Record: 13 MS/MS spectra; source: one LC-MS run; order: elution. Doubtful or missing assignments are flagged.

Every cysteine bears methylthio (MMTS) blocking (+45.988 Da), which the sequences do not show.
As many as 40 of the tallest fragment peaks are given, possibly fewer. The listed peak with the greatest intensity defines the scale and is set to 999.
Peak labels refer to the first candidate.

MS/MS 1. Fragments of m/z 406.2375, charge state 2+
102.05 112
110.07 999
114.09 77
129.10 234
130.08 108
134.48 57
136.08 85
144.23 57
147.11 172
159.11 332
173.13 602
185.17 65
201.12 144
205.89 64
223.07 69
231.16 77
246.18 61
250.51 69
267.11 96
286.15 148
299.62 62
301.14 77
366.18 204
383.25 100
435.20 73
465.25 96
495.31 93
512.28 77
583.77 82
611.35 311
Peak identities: [(147.11, "y1"), (246.18, "y2"), (383.25, "y3"), (512.28, "y4"), (611.35, "y5"), (201.12, "b2"), (129.10, "y1-H2O"), (173.13, "a2"), (267.11, "internal EH"), (366.18, "internal VEH"), (102.05, "imm E"), (110.07, "imm H")]
Putative IDs:
1) SLVEHVK (99%)

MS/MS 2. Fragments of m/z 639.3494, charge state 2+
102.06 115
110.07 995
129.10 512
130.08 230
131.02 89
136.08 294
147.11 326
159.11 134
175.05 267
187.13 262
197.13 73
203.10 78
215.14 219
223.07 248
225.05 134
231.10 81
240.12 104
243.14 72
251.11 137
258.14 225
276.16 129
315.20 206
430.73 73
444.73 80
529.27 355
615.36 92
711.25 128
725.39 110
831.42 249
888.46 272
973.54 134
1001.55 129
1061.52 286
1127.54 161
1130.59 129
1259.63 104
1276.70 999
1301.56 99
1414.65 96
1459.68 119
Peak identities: [(147.11, "y1"), (276.16, "y2"), (529.27, "b4"), (725.39, "b6"), (888.46, "b7"), (444.73, "b7 2+"), (1001.55, "b8"), (1130.59, "b9"), (129.10, "y1-H2O"), (973.54, "a8"), (1276.70, "precursor"), (136.08, "imm Y")]
Putative IDs:
1) KREDPVYLEK with an M+1 precursor (99%)

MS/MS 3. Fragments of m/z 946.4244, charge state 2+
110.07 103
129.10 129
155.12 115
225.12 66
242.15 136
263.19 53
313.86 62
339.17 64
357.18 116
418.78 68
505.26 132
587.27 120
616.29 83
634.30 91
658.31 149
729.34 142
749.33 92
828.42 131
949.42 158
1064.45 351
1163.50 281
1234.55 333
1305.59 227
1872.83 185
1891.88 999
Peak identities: [(505.26, "y5"), (634.30, "y6"), (749.33, "y7"), (949.42, "y9"), (1064.45, "y10"), (1163.50, "y11"), (1234.55, "y12"), (1305.59, "y13"), (242.15, "b2"), (357.18, "b3"), (587.27, "b5"), (658.31, "b6"), (729.34, "b7"), (828.42, "b8"), (129.10, "y1-H2O"), (616.29, "y6-H2O"), (225.12, "b2-NH3"), (339.17, "b3-H2O")]
Putative IDs:
1) [+26.0157]-SKDTEAAVDAEDESAAEK (85%)

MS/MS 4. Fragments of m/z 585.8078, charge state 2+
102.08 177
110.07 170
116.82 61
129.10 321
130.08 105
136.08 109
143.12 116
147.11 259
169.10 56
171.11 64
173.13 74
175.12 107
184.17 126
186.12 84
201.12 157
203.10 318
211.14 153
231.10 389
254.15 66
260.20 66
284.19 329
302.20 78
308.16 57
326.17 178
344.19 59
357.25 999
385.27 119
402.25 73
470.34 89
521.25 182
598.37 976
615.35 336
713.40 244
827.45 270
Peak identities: [(175.12, "y1"), (402.25, "y3"), (598.37, "y5"), (713.40, "y6"), (827.45, "y7"), (231.10, "b2"), (344.19, "b3"), (326.17, "b3-H2O"), (203.10, "a2")]
Putative IDs:
1) TELNDPVVQR (99%)

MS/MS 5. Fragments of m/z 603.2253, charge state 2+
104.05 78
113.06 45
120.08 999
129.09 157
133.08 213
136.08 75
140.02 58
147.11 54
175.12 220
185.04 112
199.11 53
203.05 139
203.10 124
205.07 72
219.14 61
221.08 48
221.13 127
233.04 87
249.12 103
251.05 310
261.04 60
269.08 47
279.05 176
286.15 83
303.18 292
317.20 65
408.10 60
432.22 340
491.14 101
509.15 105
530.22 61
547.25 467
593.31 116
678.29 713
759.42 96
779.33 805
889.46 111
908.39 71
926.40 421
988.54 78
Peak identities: [(175.12, "y1"), (303.18, "y2"), (432.22, "y3"), (547.25, "y4"), (678.29, "y5"), (779.33, "y6"), (926.40, "y7"), (279.05, "b2"), (286.15, "y2-NH3"), (530.22, "y4-NH3"), (908.39, "y7-H2O"), (261.04, "b2-H2O"), (408.10, "b3-H2O"), (509.15, "b4-H2O"), (251.05, "a2"), (221.13, "internal FT-CO"), (249.12, "internal FT"), (104.05, "imm M"), (120.08, "imm F")]
Putative IDs:
1) ECFTMDEQR with an M+1 precursor (99%)

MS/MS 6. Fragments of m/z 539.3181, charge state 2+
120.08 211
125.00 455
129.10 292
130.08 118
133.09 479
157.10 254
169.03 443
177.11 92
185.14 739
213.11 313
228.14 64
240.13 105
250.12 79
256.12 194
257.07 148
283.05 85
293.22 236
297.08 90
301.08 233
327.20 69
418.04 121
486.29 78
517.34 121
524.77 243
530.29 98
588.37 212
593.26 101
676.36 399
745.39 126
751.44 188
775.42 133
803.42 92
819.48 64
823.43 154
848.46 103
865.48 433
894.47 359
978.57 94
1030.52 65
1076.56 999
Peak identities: [(517.34, "y5"), (588.37, "y6"), (751.44, "y7"), (865.48, "y8"), (978.57, "y9"), (327.20, "b3"), (129.10, "y1-H2O"), (848.46, "y8-NH3")]
Putative IDs:
1) VLNYAGTLVK (90%)

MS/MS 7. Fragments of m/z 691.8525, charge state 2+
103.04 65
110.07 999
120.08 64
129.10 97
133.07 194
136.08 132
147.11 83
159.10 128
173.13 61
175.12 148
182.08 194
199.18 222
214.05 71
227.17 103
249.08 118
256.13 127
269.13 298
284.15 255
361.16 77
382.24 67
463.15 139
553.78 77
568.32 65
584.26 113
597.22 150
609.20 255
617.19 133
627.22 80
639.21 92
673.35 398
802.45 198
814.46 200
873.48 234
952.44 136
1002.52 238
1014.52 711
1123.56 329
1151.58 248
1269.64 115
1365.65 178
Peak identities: [(952.44, "y9"), (227.17, "b2"), (568.32, "b5"), (1014.52, "b10"), (1151.58, "b11"), (199.18, "a2"), (110.07, "imm H"), (120.08, "imm F")]
Putative IDs:
1) IIGFHGFAGNHVN (75%)

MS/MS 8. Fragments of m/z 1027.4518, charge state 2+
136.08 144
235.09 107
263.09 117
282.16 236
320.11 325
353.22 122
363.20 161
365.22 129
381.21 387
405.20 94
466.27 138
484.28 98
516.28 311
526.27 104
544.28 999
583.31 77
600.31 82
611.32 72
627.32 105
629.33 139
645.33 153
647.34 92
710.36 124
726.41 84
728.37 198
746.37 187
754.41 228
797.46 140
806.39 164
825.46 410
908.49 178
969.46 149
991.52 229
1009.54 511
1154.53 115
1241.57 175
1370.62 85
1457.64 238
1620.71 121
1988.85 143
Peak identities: [(806.39, "y7"), (969.46, "y8"), (1154.53, "y10"), (1241.57, "y11"), (1370.62, "y12"), (1457.64, "y13"), (1620.71, "y14"), (263.09, "b2"), (320.11, "b3"), (235.09, "a2"), (136.08, "imm Y")]
Putative IDs:
1) CLGLYSESGQYSSDQIEK with an M+1 precursor (99%)

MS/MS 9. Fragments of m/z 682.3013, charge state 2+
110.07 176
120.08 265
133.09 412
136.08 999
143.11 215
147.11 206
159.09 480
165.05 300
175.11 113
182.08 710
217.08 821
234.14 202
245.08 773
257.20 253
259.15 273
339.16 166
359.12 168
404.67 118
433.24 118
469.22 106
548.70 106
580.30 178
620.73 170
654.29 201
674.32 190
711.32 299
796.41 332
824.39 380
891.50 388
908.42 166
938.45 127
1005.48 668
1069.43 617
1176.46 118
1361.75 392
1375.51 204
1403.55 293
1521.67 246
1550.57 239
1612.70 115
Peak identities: [(182.08, "y1"), (674.32, "y6"), (908.42, "y8"), (1005.48, "y9"), (245.08, "b2"), (359.12, "b3"), (1069.43, "b10"), (217.08, "a2"), (469.22, "internal PFSH"), (654.29, "internal PFSHGQ"), (110.07, "imm H"), (120.08, "imm F"), (136.08, "imm Y")]
Putative IDs:
1) DENPFSHGQGLY (99%)

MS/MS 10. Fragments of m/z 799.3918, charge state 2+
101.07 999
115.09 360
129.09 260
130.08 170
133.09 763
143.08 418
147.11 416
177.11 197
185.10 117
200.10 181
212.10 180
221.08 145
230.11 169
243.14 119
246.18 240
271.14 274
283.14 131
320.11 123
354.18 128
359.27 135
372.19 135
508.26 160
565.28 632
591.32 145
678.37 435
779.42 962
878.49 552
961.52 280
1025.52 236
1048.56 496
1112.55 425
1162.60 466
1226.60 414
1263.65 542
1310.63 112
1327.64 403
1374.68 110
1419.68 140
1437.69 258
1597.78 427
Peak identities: [(147.11, "y1"), (246.18, "y2"), (359.27, "y3"), (508.26, "y4"), (565.28, "y5"), (678.37, "y6"), (779.42, "y7"), (878.49, "y8"), (1025.52, "y9"), (1112.55, "y10"), (1226.60, "y11"), (1327.64, "y12"), (143.08, "b2"), (271.14, "b3"), (372.19, "b4"), (961.52, "y9-CH4SO"), (1048.56, "y10-CH4SO"), (1162.60, "y11-CH4SO"), (1263.65, "y12-CH4SO"), (1310.63, "y12-NH3"), (1437.69, "y13-H2O"), (354.18, "b4-H2O"), (115.09, "a2"), (1597.78, "precursor"), (200.10, "internal AQ"), (212.10, "internal QT-H2O"), (230.11, "internal QT"), (320.11, "internal LGC"), (101.07, "imm Q")]
Putative IDs:
1) AAQTNSM[+15.9949]VTLGCLVK (99%)

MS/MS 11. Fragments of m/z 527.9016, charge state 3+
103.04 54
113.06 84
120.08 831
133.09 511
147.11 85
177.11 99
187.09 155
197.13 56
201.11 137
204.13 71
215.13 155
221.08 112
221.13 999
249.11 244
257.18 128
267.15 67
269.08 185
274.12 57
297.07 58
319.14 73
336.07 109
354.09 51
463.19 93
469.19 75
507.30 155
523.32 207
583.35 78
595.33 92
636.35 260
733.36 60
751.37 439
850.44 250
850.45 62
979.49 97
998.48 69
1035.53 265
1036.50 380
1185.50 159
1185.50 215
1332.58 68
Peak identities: [(507.30, "y4"), (636.35, "y5"), (751.37, "y6"), (850.44, "y7"), (979.49, "y8"), (1036.50, "y9"), (1185.50, "y10"), (1332.58, "y11"), (733.36, "y6-H2O"), (221.13, "a2"), (269.08, "internal FC-CO"), (297.07, "internal FC"), (336.07, "internal CGE"), (354.09, "internal FCG"), (120.08, "imm F")]
Putative IDs:
1) TFFCGEVDEGFKR with an M+1 precursor (99%)

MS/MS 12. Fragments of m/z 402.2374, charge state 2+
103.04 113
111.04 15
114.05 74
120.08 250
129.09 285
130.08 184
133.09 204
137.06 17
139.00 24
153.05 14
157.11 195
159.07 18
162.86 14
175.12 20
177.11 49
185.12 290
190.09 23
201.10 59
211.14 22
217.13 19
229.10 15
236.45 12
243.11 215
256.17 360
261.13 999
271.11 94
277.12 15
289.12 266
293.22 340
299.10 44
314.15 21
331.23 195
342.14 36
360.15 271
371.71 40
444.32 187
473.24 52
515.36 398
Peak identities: [(331.23, "y3"), (444.32, "y4"), (515.36, "y5"), (289.12, "b2"), (360.15, "b3"), (473.24, "b4"), (271.11, "b2-H2O"), (342.14, "b3-H2O"), (114.05, "a1"), (261.13, "a2"), (256.17, "internal ALA"), (120.08, "imm F")]
Putative IDs:
1) [+26.0157]-DFALALK (75%)

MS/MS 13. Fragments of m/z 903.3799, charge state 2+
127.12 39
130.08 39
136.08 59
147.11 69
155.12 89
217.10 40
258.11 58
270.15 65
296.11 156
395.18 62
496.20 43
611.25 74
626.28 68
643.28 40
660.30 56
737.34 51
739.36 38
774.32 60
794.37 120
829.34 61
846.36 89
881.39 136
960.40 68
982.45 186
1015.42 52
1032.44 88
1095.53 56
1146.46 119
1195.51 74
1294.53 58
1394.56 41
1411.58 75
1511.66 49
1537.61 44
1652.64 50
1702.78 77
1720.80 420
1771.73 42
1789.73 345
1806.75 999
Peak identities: [(147.11, "y1"), (296.11, "y2"), (395.18, "y3"), (611.25, "y5"), (774.32, "y6"), (960.40, "y7"), (1146.46, "y9"), (155.12, "b1"), (270.15, "b2"), (660.30, "b5"), (846.36, "b7"), (1032.44, "b8"), (1195.51, "b9"), (1411.58, "b11"), (496.20, "b4-NH3"), (643.28, "b5-NH3"), (829.34, "b7-NH3"), (1015.42, "b8-NH3"), (1394.56, "b11-NH3"), (127.12, "a1"), (136.08, "imm Y")]
Putative IDs:
1) [+26.0157]-KDENFGEWYSEVCK (90%)

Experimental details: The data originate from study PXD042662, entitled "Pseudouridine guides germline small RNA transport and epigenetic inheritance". Organism of origin: Arabidopsis thaliana. The sample: extract: anti-GFP immunoprecipitation. Cleavage enzyme: trypsin. What were the spectra measured on? Orbitrap Exploris 480.